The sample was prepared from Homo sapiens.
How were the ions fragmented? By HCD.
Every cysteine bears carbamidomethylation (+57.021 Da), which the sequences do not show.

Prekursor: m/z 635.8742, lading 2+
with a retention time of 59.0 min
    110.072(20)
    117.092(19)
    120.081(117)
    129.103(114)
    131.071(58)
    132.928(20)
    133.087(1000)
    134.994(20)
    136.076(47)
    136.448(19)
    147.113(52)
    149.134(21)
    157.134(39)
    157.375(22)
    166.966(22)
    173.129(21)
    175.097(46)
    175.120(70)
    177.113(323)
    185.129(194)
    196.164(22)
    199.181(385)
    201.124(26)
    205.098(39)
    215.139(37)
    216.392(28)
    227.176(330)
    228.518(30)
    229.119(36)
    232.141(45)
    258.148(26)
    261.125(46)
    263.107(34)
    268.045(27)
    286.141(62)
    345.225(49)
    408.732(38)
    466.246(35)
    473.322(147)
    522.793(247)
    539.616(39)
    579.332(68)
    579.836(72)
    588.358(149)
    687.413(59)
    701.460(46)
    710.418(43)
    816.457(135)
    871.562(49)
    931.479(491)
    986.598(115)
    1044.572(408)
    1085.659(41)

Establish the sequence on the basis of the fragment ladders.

The precursor ion at m/z 635.8742 carries charge 2+, so its neutral mass is 1269.734 Da.

y ions: C-terminus first, starting mass water plus a proton (19.018):
y1 175.120: +156.102 = R
y2 232.141: +57.021 = G
y3 345.225: +113.084 = L/I
y4 473.322: +128.097 = K
y5 588.358: +115.036 = D
y6 687.413: +99.055 = V
y7 816.457: +129.044 = E
y8 931.479: +115.022 = D
y9 1044.572: +113.093 = L/I
Delta mass, final y ion to intact peptide (MH+): 226.17 = tentatively L/I + L/I

Reading, N- to C-terminus: [gap 226.17]LDEVDKLGR (unresolved stretches are given as masses). Any L could be I.

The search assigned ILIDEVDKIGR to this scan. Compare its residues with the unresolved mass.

IL weighs 226.168, for the gap of 226.17.
The peptide's calculated mass is 1269.729 Da.

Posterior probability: 0.99
What each peak is:
175.120: y1
199.181: a2
201.124: int(ID-CO)
227.176: b2
229.119: int(ID)
232.141: y2
345.225: y3
408.732: y7++
466.246: y8++
473.322: y4
522.793: y9++
579.332: y10++
579.836: y10++ isotope
588.358: y5
687.413: y6
816.457: y7
931.479: y8
1044.572: y9